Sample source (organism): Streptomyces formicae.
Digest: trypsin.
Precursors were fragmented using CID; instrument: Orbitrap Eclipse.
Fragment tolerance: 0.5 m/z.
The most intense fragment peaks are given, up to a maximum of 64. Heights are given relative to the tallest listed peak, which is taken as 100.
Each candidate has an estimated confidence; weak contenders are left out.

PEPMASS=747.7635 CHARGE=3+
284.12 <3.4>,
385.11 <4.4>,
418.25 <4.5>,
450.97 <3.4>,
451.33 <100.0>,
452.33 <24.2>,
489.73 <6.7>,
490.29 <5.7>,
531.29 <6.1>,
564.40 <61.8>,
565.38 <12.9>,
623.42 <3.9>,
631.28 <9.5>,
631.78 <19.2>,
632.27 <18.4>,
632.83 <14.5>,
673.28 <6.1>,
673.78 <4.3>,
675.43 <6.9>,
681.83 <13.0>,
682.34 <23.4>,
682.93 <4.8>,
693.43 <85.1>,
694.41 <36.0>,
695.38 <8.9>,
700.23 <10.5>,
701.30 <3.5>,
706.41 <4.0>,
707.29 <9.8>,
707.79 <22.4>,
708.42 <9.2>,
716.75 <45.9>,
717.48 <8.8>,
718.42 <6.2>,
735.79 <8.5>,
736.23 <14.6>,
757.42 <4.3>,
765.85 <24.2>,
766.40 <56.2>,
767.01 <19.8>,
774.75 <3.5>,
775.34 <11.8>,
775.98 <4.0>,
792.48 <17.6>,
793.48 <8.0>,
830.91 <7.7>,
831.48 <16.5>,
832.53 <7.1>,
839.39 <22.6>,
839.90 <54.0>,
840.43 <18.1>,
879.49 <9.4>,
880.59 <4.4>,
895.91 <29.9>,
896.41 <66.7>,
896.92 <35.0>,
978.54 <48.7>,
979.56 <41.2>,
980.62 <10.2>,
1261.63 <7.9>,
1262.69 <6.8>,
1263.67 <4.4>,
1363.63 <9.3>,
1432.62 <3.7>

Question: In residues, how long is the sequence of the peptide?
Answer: Residues: 14.

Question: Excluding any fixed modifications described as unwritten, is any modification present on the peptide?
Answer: Yes; a TMTpro tag on the N-terminus and a TMTpro tag on K14.

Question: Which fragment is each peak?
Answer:
y1 451.33
y2 564.40
y3 693.43
y4 792.48
y5 879.49
y6 980.62
y9(2+) 632.27
b1 418.25
b2 531.29
b3 717.48
b4 831.48
b5 978.54
b5(2+) 489.73
b8 1261.63
b8(2+) 631.78
b9(2+) 682.34
b12(2+) 839.90
b13(2+) 896.41
y3-H2O 675.43
y9-H2O(2+) 623.42
b11-H2O(2+) 765.85
b11(2+) or y4-NH3 775.34
y1 isotope 452.33
y2 isotope 565.38
y3 isotope 694.41
y4 isotope 793.48
b4 isotope 832.53
y5 isotope 880.59
b8 isotope 1262.69

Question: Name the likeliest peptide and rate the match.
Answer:
1. [TMTpro]-LLWNFPDATSVEIK[TMTpro] (prob. 99%)

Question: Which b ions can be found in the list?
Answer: b1, b2, b3, b4, b5, b8, b9, b12 and b13.

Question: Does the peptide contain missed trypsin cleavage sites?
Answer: None were missed.